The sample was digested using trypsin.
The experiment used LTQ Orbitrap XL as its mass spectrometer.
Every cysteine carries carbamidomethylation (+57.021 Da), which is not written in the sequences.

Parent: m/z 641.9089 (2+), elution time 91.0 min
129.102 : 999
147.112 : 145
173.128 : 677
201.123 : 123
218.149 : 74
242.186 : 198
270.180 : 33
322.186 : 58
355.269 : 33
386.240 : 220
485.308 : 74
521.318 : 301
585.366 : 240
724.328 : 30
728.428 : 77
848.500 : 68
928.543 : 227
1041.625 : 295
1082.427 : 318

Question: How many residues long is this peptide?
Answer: 12 amino acid residues.

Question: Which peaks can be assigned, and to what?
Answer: 147.11 y_1; 218.15 y_2; 386.24 y_4; 485.31 y_5; 728.43 y_7; 928.54 y_9; 1041.63 y_10; 521.32 y_10 2+; 585.37 y_11 2+; 242.19 b_2; 355.27 b_3; 129.10 y_1-H2O; 201.12 y_2-NH3

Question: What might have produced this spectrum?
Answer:
* IKLSIKDVPAAK	0.99

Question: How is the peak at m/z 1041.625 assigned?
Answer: The peak at m/z 1041.625 comes from y_10, that is, the last 10 residues (LSIKDVPAAK), charge 1+.

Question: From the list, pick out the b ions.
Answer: b2 and b3.

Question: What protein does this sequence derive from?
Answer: Polyribonucleotide nucleotidyltransferase (pnp, Q88DW0), residues 686 to 697.

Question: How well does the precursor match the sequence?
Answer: The error is +1.0 ppm, given a calculated m/z of 641.9083.